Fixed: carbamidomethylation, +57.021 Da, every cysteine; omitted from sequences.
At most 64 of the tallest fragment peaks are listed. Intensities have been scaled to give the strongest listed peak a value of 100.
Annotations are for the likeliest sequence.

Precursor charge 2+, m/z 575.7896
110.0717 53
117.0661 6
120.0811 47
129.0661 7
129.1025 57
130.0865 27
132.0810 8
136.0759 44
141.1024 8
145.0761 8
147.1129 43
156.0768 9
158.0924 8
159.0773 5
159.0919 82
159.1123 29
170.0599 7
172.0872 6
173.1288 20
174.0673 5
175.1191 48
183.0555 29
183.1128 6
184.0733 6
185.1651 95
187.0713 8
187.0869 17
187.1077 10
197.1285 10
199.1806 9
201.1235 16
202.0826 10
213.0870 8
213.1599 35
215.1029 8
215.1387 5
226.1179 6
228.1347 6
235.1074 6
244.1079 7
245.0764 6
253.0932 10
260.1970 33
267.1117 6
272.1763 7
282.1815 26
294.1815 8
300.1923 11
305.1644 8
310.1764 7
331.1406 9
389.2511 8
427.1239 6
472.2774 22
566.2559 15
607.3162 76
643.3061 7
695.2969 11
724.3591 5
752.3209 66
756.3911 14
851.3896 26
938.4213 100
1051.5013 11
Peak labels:
175.12: y1
566.26: y4
695.30: y5
752.32: y6
851.39: y7
938.42: y8
1051.50: y9
213.16: b2
300.19: b3
158.09: y1-NH3
282.18: b3-H2O
185.17: a2
120.08: F immonium
Candidate: VLSVGEFDER
Assignment confidence: confident
Precursor mass error: -1.7 ppm | Share of listed intensity explained: 38% | Backbone bonds with an ion: 7 of 9 | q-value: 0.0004 | Specificity: one end was not made by the enzyme

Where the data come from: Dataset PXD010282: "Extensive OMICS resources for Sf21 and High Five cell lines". The study covers Spodoptera frugiperda and Trichoplusia ni. Sample details: strain: Sf21; material: cells; extract: tryptic peptides, high pH reversed-phase prefractionated; method: MaxQuant Andromeda peak list, HCD FTMS. Digest: trypsin. Fragments with a clear isotope pattern were recalculated as singly charged ions.